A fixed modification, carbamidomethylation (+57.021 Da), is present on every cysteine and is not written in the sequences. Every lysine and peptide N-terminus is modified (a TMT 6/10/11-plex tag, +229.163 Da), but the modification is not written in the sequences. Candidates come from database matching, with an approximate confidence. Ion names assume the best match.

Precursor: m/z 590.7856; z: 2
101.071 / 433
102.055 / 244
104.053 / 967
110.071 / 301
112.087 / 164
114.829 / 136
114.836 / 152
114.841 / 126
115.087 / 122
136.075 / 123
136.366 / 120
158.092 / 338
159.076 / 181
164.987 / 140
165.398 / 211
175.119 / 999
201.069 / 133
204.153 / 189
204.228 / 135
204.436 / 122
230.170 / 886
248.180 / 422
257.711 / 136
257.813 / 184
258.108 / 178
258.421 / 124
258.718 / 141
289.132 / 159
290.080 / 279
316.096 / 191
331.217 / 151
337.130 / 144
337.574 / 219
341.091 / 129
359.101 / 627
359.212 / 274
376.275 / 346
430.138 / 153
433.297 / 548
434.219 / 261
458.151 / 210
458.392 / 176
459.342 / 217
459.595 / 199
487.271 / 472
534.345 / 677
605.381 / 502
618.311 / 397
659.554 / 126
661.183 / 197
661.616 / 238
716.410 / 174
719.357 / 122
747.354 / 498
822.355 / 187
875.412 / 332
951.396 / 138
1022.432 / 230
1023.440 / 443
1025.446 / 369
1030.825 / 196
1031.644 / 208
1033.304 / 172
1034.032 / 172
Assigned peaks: y1 = 175.12, Imm-M = 104.05, tag ion = 230.17, b4 = 747.35, b2 = 487.27, Imm-Q = 101.07, b3 = 618.31, y1-NH3 = 158.09, b5 = 875.41, b1 = 359.21, y3 = 434.22, Imm-E = 102.06, y6 = 822.36, Imm-R-NH3 = 112.09, y2-NH3 = 289.13, a1 = 331.22, a4 = 719.36
Match: EQMEQMR
How sure: firm, 99%
Alternatives: nothing close
Elemental formula: C44[13C]4H82N13[15N]O16S2; Theoretical neutral mass: 1179.5579 Da; Share of listed intensity explained: 39%; Bond coverage: 6 of 6; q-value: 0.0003; Organism: Mus musculus; Neutral mass: 1179.557 Da

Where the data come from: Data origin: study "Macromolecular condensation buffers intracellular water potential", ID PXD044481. Source species: Mus musculus. Protein cleavage by trypsin. For these measurements the instrument was Q Exactive and fragmentation was done by HCD.